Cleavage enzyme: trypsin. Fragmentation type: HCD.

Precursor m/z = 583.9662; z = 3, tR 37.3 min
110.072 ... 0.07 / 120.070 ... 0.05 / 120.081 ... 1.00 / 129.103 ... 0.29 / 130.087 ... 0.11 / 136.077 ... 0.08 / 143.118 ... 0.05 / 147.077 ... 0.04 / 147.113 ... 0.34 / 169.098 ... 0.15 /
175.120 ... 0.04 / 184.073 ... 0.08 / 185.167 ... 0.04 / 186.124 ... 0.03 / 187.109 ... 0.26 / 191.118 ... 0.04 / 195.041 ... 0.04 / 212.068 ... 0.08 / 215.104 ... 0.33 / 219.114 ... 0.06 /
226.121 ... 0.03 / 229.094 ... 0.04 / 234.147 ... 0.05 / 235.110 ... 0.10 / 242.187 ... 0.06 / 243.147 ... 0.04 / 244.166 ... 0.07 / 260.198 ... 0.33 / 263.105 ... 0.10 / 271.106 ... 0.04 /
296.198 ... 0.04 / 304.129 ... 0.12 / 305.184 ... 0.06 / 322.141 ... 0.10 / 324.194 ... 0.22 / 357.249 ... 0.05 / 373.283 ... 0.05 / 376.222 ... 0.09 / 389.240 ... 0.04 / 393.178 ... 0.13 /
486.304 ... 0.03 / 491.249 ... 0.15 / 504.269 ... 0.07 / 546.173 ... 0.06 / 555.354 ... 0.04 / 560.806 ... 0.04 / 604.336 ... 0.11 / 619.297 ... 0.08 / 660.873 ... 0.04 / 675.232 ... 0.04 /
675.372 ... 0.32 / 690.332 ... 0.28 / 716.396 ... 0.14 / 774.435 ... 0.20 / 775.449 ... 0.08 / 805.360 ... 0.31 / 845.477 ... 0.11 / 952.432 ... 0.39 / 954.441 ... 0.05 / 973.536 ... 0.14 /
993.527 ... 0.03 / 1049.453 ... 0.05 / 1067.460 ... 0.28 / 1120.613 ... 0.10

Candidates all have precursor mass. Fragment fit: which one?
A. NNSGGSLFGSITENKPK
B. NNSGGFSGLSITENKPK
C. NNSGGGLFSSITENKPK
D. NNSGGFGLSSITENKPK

A - NNSGGSLFGSITENKPK. The matched b and y ions number 8 for A, 6 for B, 6 for C and 6 for D.

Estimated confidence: near certain
Matched peaks: y1 +K = 147.113, y2 +P = 244.166, y4 +NK = 486.304, y6 +TE = 716.396, y9 +GSI = 973.536, y10 +F = 1120.613, y10++ = 560.806, b2 +NN = 229.094, y1-H2O = 129.103, y1-NH3 = 130.087, b2-NH3 = 212.068, immonium F = 120.081